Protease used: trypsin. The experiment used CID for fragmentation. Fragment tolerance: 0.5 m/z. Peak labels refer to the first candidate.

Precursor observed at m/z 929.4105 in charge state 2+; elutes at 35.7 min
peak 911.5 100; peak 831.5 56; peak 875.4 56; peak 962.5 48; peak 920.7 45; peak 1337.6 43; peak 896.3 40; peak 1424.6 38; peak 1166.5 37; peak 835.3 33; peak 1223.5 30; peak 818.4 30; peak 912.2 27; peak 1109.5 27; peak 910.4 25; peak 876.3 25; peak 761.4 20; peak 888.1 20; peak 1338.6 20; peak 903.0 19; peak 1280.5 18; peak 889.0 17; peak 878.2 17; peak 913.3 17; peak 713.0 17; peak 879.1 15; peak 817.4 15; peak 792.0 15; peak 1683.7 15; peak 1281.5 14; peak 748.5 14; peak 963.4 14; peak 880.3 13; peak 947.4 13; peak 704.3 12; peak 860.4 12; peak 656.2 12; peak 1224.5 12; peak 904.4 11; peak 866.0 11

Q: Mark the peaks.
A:
704.3 y6
761.4 y7 +G
818.4 y8 +G
875.4 y9 +G
962.5 y10 +S
1109.5 y11 +F
1166.5 y12 +G
1223.5 y13 +G
1280.5 y14 +G
1337.6 y15 +G
1424.6 y16 +S
713.0 y16²⁺
748.5 y17²⁺ +A
792.0 y18²⁺ +S
835.3 y19²⁺ +S
896.3 b11
1683.7 b20
920.7 p-H2O²⁺
876.3 y9 M+1
963.4 y10 M+1
1224.5 y13 M+1
1281.5 y14 M+1
1338.6 y15 M+1

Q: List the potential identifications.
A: {"TSSSASGGGGFSGGGGNNMLR": 0.99}

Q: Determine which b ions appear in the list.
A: b11 and b20.

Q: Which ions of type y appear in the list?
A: y6, y7, y8, y9, y10, y11, y12, y13, y14, y15, y16, y17, y18 and y19.

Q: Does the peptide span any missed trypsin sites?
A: It has none.

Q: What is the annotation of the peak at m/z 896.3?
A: The peak at m/z 896.3 belongs to b11, i.e. the first 11 residues (TSSSASGGGGF), charge 1+.